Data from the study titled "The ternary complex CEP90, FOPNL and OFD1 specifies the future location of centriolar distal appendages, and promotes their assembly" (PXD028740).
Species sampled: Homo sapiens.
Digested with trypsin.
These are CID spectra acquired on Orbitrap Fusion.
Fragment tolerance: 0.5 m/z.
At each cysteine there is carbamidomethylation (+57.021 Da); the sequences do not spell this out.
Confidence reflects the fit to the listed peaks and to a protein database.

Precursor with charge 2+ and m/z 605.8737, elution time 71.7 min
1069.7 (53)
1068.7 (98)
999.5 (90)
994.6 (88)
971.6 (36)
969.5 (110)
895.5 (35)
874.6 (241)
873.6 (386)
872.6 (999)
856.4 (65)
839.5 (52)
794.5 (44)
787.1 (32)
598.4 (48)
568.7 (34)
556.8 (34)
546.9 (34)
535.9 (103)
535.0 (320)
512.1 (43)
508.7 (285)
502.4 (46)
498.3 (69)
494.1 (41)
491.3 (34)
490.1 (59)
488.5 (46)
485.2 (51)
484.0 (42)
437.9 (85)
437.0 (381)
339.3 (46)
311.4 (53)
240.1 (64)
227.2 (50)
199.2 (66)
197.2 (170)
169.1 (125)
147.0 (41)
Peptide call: AAPVPTTTLVLK, tentative
Precursor neutral mass: 1209.733 Da
What each peak is:
y1	147.0
b3	240.1
a4	311.4
b4	339.3
y8^2+	437.0
y10^2+	535.0
y8	872.6
y8 M+1	873.6
y9	971.6
y10	1068.7
y10 M+1	1069.7